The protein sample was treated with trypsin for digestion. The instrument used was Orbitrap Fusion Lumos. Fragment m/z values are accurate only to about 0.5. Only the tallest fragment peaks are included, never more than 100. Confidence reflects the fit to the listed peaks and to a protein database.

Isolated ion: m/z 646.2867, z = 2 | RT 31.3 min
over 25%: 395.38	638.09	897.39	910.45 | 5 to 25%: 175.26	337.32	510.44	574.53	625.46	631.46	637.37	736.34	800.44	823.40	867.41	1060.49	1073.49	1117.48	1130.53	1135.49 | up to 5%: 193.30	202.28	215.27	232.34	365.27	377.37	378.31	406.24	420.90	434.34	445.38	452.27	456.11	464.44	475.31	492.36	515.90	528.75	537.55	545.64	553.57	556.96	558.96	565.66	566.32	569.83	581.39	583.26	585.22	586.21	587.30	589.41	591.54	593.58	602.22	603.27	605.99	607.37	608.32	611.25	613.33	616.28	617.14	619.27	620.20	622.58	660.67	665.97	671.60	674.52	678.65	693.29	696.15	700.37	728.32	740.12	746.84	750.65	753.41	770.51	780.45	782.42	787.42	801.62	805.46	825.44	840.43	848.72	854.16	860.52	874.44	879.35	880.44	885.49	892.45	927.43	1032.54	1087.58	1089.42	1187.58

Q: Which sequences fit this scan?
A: SGGYSSSRDYGR 99%

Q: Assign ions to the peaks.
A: 175.26 -> y1 | 202.28 -> b3 | 232.34 -> y2 | 337.32 -> a4 | 365.27 -> b4 | 378.31 -> y3-NH3 | 395.38 -> y3 | 452.27 -> b5 | 492.36 -> y4-H2O | 510.44 -> y4 | 608.32 -> b7-H2O | 637.37 -> prec-H2O++ | 736.34 -> y6-NH3 | 753.41 -> y6 | 782.42 -> b8 | 823.40 -> y7-NH3 | 879.35 -> b9-H2O | 897.39 -> b9 | 910.45 -> y8-NH3 | 1060.49 -> b10 | 1073.49 -> y9-NH3 | 1117.48 -> b11 | 1130.53 -> y10-NH3 | 1187.58 -> y11-NH3

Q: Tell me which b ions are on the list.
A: b3, b4, b5, b8, b9, b10 and b11.